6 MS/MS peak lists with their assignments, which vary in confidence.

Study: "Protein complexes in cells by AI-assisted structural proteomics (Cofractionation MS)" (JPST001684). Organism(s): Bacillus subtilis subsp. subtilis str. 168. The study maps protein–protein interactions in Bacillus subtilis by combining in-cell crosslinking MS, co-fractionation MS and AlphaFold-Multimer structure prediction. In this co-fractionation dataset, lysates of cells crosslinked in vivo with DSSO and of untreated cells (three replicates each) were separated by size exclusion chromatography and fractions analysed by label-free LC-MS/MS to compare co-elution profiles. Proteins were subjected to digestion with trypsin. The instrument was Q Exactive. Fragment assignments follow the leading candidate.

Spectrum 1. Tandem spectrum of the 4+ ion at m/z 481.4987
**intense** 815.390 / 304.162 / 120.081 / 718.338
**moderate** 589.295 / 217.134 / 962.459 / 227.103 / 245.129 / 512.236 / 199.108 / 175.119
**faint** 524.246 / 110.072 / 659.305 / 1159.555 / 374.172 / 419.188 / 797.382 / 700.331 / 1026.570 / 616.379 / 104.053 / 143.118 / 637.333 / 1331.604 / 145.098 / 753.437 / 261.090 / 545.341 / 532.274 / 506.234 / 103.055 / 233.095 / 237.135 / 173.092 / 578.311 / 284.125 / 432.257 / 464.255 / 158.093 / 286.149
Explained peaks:
- 175.119: y1+ +R
- 432.257: y4+ +SLG
- 545.341: y5+ +L
- 616.379: y6+ +A
- 753.437: y7+ +H
- 464.255: y9++ +SS
- 1026.570: y10+ +V
- 578.311: y11++ +E
- 237.135: b2+ +HV
- 524.246: b5+ +DTA
- 637.333: b6+ +I
- 158.093: y1-NH3+
- 506.234: b5-H2O+
- 104.053: imm. M
- 110.072: imm. H
Hits: {"HVDTAIMEVSSHALSLGR": 0.90}
Mods: none

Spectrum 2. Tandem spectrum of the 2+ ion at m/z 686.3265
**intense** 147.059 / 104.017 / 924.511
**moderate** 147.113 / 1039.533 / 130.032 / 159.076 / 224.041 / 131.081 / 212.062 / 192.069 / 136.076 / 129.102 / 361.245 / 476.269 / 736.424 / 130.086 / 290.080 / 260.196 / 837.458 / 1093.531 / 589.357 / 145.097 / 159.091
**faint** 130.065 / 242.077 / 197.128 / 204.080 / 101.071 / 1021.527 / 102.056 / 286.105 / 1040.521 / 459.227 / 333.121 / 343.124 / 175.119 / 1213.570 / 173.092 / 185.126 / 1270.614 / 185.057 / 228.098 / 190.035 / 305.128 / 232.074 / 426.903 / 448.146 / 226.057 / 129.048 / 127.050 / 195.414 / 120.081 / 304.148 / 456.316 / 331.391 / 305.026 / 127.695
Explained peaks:
- 147.113: y1+ +K
- 260.196: y2+ +I
- 361.245: y3+ +T
- 476.269: y4+ +D
- 589.357: y5+ +L
- 736.424: y6+ +F
- 837.458: y7+ +T
- 924.511: y8+ +S
- 1039.533: y9+ +D
- 1213.570: y10+ +C[+71.0371]
- 1270.614: y11+ +G
- 159.076: b2+ +TG
- 333.121: b3+ +C[+71.0371]
- 448.146: b4+ +D
- 129.102: y1-H2O+
- 130.086: y1-NH3+
- 1021.527: y9-H2O+
- 131.081: a2+
- 305.128: a3+
- 120.081: imm. F
Hits: {"TGC[+71.0371]DSTFLDTIK": 0.90}

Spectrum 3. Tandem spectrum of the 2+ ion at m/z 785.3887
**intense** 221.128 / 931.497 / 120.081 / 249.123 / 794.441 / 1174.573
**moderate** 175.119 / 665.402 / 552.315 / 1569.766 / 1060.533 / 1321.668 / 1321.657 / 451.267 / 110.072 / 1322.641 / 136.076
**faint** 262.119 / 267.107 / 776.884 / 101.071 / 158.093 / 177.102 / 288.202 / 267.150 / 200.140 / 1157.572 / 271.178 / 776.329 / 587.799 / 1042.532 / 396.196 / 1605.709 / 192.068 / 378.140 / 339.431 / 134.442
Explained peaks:
- 175.119: y1+ +R
- 1321.657: y13+
- 249.123: b2+ +TF
- 158.093: y1-NH3+
- 221.128: a2+
- 776.884: parent-NH3++
- 1569.766: parent+
- 120.081: imm. F
Hits: {"TFSSC[+71.0371]SAVAPKTGSR": 0.60}

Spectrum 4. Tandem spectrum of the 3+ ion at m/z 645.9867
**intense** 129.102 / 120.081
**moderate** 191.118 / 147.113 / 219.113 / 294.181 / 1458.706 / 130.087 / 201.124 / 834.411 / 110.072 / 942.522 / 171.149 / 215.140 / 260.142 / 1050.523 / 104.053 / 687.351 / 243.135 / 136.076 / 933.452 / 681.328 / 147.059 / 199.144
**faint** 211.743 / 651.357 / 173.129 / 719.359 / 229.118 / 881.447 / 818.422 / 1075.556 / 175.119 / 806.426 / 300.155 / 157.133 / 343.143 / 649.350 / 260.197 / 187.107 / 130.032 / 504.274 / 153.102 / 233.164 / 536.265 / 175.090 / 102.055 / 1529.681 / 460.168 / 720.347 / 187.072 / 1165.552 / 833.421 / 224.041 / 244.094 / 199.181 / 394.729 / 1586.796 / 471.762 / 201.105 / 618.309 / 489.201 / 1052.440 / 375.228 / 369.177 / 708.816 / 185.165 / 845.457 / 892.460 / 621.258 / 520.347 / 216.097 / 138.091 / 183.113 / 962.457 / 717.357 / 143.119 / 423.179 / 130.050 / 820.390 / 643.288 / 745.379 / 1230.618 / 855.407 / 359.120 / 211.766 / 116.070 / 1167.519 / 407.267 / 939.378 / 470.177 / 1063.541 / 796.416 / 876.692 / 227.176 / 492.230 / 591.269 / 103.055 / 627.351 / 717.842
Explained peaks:
- 147.113: y1+ +K
- 294.181: y2+ +F
- 407.267: y3+ +I
- 520.347: y4+ +L
- 394.729: y6++ +HM
- 845.457: y7+ +G
- 942.522: y8+ +P
- 471.762: y8++
- 1230.618: y10+ +NC[+71.0371]
- 681.328: y11++ +M
- 1458.706: y12+ +P
- 1586.796: y13+ +K
- 219.113: b2+ +FA
- 820.390: b7+
- 643.288: b11++
- 708.816: b12++ +M
- 1529.681: b13+ +L
- 129.102: y1-H2O+
- 130.087: y1-NH3+
- 201.105: b2-H2O+
- 489.201: b8-NH3++
- 191.118: a2+
- 199.181: int. LI-CO
- 227.176: int. LI
- 260.142: int. MK
- 343.143: int. PMN
- 423.179: int. PGHM
- 536.265: int. PGHML
- 649.350: int. PGHMLI
- 104.053: imm. M
- 110.072: imm. H
- 120.081: imm. F
Hits: {"FAMKPMNC[+71.0371]PGHMLIFK": 0.90}

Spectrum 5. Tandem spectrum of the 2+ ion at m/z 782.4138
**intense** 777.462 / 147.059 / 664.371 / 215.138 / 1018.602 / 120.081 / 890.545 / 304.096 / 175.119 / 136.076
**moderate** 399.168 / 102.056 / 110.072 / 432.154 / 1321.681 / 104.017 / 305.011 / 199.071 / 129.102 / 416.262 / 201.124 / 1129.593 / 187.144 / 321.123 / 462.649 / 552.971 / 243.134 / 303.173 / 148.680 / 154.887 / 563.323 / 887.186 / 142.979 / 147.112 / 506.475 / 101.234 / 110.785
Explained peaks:
- 175.119: y1+ +R
- 303.173: y2+ +Q
- 416.262: y3+ +I
- 563.323: y4+ +F
- 664.371: y5+ +T
- 777.462: y6+ +I
- 890.545: y7+ +I
- 1018.602: y8+ +Q
- 1321.681: y10+ +C[+71.0371]E
- 243.134: b2+ +EI
- 399.168: b3-H2O+
- 102.056: a1+
- 215.138: a2+
- 304.096: int. C[+71.0371]E
- 432.154: int. C[+71.0371]EQ
- 120.081: imm. F
Hits: {"EIC[+71.0371]EQIITFIQR": 0.90}

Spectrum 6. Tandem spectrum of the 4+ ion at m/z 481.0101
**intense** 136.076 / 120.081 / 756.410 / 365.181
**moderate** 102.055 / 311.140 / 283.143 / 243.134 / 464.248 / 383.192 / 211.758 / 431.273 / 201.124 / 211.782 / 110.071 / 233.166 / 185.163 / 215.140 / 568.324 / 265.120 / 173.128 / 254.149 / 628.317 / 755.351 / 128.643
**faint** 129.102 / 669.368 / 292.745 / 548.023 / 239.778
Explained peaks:
- 431.273: y4+
- 568.324: y5+ +H
- 669.368: y6+ +T
- 756.410: y7+ +S
- 129.102: y1-H2O+
- 383.192: b4-H2O+
- 102.055: a1+
- 173.128: int. TV-CO
- 201.124: int. TV
- 215.140: int. LT
- 243.134: int. LE
- 283.143: int. YF-CO
- 311.140: int. YF
- 110.071: imm. H
- 120.081: imm. F
- 136.076: imm. Y
Hits: {"EGLTVLEYFISTHGARK": 0.90}
Mods: none